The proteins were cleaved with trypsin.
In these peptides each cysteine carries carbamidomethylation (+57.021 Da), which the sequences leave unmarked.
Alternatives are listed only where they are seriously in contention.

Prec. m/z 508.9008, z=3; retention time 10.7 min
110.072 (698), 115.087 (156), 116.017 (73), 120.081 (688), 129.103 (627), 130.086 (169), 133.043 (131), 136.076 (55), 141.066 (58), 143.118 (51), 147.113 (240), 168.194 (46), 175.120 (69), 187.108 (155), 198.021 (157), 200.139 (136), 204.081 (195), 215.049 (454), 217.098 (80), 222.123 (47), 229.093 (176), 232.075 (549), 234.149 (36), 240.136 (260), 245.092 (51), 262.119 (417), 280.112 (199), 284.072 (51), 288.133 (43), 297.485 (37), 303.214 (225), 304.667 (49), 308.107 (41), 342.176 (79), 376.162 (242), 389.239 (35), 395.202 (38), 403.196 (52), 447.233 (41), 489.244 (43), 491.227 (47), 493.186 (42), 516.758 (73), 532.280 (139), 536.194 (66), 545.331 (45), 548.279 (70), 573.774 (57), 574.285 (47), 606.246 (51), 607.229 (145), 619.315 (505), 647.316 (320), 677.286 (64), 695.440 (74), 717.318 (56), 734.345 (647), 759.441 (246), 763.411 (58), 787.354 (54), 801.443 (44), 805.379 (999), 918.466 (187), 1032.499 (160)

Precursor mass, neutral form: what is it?
The m/z less the proton mass (1.00728), all multiplied by 3, is 1523.681 Da.

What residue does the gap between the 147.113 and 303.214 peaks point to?
The gap is 156.101, which matches arginine (R), residue mass 156.101.

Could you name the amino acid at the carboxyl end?
Lysine (K)

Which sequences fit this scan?
* ACFNNLADSNDRK 0.99

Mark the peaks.
m/z 120.081: immonium F
m/z 129.103: y1-H2O
m/z 130.086: y1-NH3
m/z 133.043: immonium C(cam)
m/z 147.113: y1
m/z 204.081: a2
m/z 229.093: int. NN
m/z 232.075: b2
m/z 262.119: int. FN
m/z 280.112: int. CF-CO
m/z 303.214: y2
m/z 308.107: int. CF
m/z 342.176: int. NNL
m/z 376.162: int. FNN
m/z 403.196: y7++
m/z 489.244: int. FNNL
m/z 493.186: b4
m/z 516.758: y9++
m/z 532.280: y4
m/z 536.194: int. CFNN
m/z 573.774: y10++
m/z 607.229: b5
m/z 619.315: y5
m/z 647.316: y11++
m/z 717.318: y6-NH3
m/z 734.345: y6
m/z 805.379: y7
m/z 918.466: y8
m/z 1032.499: y9

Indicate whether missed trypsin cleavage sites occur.
1, after R12.